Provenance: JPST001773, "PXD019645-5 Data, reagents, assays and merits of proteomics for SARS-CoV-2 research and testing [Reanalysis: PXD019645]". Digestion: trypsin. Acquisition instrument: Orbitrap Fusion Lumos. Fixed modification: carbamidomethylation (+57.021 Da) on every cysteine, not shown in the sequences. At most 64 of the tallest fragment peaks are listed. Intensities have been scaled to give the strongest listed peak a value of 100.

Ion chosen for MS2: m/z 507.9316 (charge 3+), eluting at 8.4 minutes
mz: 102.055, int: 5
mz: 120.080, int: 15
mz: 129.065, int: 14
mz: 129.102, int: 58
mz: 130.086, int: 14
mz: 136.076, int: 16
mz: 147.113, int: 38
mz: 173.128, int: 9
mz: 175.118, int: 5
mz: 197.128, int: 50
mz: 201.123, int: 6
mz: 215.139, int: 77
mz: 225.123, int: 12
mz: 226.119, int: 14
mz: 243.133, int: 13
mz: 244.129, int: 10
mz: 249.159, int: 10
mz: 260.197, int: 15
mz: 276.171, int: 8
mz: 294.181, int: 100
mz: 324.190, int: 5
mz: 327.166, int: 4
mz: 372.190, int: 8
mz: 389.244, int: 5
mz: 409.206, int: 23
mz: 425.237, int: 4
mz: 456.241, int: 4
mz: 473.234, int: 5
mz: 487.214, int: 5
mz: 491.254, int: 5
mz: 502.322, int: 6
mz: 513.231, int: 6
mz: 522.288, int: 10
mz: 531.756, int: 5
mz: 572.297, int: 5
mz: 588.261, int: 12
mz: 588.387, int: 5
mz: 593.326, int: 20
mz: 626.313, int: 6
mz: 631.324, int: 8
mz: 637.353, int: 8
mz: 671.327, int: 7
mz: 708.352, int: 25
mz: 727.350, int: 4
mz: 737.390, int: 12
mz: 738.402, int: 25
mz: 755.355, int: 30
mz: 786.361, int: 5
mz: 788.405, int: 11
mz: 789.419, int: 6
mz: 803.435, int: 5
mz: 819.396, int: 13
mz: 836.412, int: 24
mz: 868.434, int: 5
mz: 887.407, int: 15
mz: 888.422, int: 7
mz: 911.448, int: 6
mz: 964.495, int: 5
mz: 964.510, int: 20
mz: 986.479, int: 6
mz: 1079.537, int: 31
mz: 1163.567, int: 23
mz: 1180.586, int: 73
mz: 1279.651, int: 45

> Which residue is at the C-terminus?
Lysine, symbol K.

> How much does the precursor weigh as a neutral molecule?
From (m/z − 1.00728) × 3 we get 1520.773 Da.

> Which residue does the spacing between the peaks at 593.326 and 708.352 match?
The gap equals 115.026 and corresponds to aspartate (D), which has a residue mass of 115.027.

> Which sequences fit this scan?
EIVTDKQDALDFK (confidence 0.99)

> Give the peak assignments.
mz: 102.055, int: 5 [a1]
mz: 120.080, int: 15 [F immonium]
mz: 129.065, int: 14 [unassigned]
mz: 129.102, int: 58 [y1-H2O]
mz: 130.086, int: 14 [y1-NH3]
mz: 136.076, int: 16 [unassigned]
mz: 147.113, int: 38 [y1]
mz: 173.128, int: 9 [internal-VT-CO]
mz: 175.118, int: 5 [unassigned]
mz: 197.128, int: 50 [unassigned]
mz: 201.123, int: 6 [internal-VT]
mz: 215.139, int: 77 [a2]
mz: 225.123, int: 12 [b2-H2O]
mz: 226.119, int: 14 [unassigned]
mz: 243.133, int: 13 [b2]
mz: 244.129, int: 10 [internal-DK]
mz: 249.159, int: 10 [unassigned]
mz: 260.197, int: 15 [unassigned]
mz: 276.171, int: 8 [y2-H2O]
mz: 294.181, int: 100 [y2]
mz: 324.190, int: 5 [b3-H2O]
mz: 327.166, int: 4 [unassigned]
mz: 372.190, int: 8 [internal-DKQ]
mz: 389.244, int: 5 [unassigned]
mz: 409.206, int: 23 [y3]
mz: 425.237, int: 4 [b4-H2O]
mz: 456.241, int: 4 [unassigned]
mz: 473.234, int: 5 [internal-TDKQ]
mz: 487.214, int: 5 [internal-DKQD]
mz: 491.254, int: 5 [unassigned]
mz: 502.322, int: 6 [unassigned]
mz: 513.231, int: 6 [unassigned]
mz: 522.288, int: 10 [y4]
mz: 531.756, int: 5 [y9-NH3^2+]
mz: 572.297, int: 5 [unassigned]
mz: 588.261, int: 12 [unassigned]
mz: 588.387, int: 5 [unassigned]
mz: 593.326, int: 20 [y5]
mz: 626.313, int: 6 [unassigned]
mz: 631.324, int: 8 [y11-H2O^2+]
mz: 637.353, int: 8 [unassigned]
mz: 671.327, int: 7 [unassigned]
mz: 708.352, int: 25 [y6]
mz: 727.350, int: 4 [unassigned]
mz: 737.390, int: 12 [unassigned]
mz: 738.402, int: 25 [unassigned]
mz: 755.355, int: 30 [unassigned]
mz: 786.361, int: 5 [unassigned]
mz: 788.405, int: 11 [unassigned]
mz: 789.419, int: 6 [unassigned]
mz: 803.435, int: 5 [unassigned]
mz: 819.396, int: 13 [y7-NH3]
mz: 836.412, int: 24 [y7]
mz: 868.434, int: 5 [unassigned]
mz: 887.407, int: 15 [unassigned]
mz: 888.422, int: 7 [unassigned]
mz: 911.448, int: 6 [b8-H2O]
mz: 964.495, int: 5 [unassigned]
mz: 964.510, int: 20 [y8]
mz: 986.479, int: 6 [unassigned]
mz: 1079.537, int: 31 [y9]
mz: 1163.567, int: 23 [y10-NH3]
mz: 1180.586, int: 73 [y10]
mz: 1279.651, int: 45 [y11]

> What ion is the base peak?
m/z 294.181 corresponds to y2, i.e. the last 2 residues (FK), charge 1+.

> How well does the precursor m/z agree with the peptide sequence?
theoretical_mz=507.9314; error=+0.5 ppm.

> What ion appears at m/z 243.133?
The ion b2 gives the peak at m/z 243.133; it corresponds to the first 2 residues (EI), charge 1+.